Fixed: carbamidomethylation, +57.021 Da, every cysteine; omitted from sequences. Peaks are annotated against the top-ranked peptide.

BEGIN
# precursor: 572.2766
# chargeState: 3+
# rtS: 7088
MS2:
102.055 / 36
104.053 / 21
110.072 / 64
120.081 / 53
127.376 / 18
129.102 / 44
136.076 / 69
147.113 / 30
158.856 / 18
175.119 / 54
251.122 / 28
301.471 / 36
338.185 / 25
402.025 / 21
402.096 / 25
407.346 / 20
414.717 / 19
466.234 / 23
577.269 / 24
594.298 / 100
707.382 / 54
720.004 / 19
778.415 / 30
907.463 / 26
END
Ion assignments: 175.119 is y1 +R, 338.185 is y2 +Y, 466.234 is y3 +Q, 594.298 is y4 +Q, 707.382 is y5 +L, 778.415 is y6 +A, 907.463 is y7 +E, 577.269 is y4-NH3, 251.122 is a2, 102.055 is imm. E, 104.053 is imm. M, 120.081 is imm. F, 136.076 is imm. Y
Proposed sequence: FMETVAEEALQQYR
Reliability: very high, 99%
Other possibilities: nothing close
PTMs: none; Calculated monoisotopic mass: 1713.8032 Da; Intensity explained: 63%; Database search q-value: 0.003; Observed mass: 1713.808 Da

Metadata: The specimen is from Sus scrofa domesticus. Proteolysis was carried out with trypsin. Fragmentation by HCD; spectra measured on Q Exactive HF.